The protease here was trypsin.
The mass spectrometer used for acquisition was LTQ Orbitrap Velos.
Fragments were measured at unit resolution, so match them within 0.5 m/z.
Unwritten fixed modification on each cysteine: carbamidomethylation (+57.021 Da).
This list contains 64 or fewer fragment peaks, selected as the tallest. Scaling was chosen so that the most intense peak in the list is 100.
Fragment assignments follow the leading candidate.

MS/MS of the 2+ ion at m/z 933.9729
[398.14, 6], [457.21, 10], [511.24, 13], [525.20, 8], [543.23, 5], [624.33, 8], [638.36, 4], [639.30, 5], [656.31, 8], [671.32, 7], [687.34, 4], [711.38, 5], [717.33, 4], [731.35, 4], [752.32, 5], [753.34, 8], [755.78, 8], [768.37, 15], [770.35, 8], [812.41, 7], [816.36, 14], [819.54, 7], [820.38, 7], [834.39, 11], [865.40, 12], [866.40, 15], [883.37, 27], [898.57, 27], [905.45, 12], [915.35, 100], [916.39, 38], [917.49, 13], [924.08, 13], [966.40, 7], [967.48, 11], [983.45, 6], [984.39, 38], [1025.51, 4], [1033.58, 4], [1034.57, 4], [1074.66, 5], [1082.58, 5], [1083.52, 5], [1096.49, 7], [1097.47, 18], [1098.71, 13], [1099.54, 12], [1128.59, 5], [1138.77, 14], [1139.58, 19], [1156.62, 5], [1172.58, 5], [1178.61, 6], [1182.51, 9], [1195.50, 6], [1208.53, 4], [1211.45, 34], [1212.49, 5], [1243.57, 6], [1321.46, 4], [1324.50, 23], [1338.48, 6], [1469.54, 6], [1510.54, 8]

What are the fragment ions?
398.14 [y3], 511.24 [y4], 624.33 [y5], 711.38 [y6], 768.37 [y7], 984.39 [y9], 1097.47 [y10], 1211.45 [y11], 1324.50 [y12], 1510.54 [y13], 755.78 [y13^2], 812.41 [y14^2], 543.23 [b4], 656.31 [b5], 770.35 [b6], 1156.62 [b10], 1243.57 [b11], 1469.54 [b13], 525.20 [b4-H2O], 638.36 [b5-H2O], 639.30 [b5-NH3], 752.32 [b6-H2O], 753.34 [b6-NH3], 865.40 [b7-H2O], 866.40 [b7-NH3], 967.48 [b8-NH3], 1082.58 [b9-NH3], 1338.48 [b12-H2O], 883.37 [y8 or b7], 1212.49 [y11 iso1]

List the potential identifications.
1. ENLWLNLTDGSILCGR(+6.02): 99%

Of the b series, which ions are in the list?
b4, b5, b6, b10, b11 and b13.

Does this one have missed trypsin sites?
No, none.

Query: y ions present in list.
y3, y4, y5, y6, y7, y9, y10, y11, y12, y13 and y14.

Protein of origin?
Ubiquitin carboxyl-terminal hydrolase 5 (USP5, P45974), residues 206 to 221.